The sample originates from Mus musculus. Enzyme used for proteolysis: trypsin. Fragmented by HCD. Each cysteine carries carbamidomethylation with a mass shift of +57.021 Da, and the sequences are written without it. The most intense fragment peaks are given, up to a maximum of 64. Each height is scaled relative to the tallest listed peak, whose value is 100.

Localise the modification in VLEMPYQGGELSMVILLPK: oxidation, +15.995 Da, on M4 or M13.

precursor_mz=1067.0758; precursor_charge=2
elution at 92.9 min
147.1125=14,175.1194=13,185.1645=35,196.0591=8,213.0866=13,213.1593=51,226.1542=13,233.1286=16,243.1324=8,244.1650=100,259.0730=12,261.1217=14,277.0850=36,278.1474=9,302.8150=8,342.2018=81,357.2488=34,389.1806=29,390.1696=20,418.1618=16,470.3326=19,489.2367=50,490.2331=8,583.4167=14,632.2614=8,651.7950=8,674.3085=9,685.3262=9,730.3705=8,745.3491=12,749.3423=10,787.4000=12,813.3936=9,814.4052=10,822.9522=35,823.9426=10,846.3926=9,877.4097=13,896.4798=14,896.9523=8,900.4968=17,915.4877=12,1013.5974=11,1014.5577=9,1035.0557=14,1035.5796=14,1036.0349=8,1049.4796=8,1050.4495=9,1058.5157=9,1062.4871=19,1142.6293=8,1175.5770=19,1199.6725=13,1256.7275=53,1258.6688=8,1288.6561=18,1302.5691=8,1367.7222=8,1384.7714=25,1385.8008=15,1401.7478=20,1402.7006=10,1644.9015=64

Compatible with b4 at 489.2367, y12 at 1256.7275 and y15 at 1644.9015: M4. Not compatible: M13. VLEM(ox)PYQGGELSMVILLPK, modified at M4.

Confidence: confident
Fragment matches: 147.1125: y1 | 185.1645: a2 | 213.1593: b2 | 226.1542: y2-H2O | 233.1286: internal-PY-CO | 243.1324: internal-LE | 244.1650: y2 | 259.0730: internal-EM(ox)-H2O | 261.1217: internal-PY | 277.0850: internal-EM(ox) | 342.2018: b3 | 357.2488: y3 | 389.1806: internal-PYQ | 390.1696: internal-LEM(ox) | 470.3326: y4 | 489.2367: b4 | 583.4167: y5 | 632.2614: internal-PYQGGE | 822.9522: y15++ | 877.4097: b7 | 1256.7275: y12 | 1384.7714: y13 | 1644.9015: y15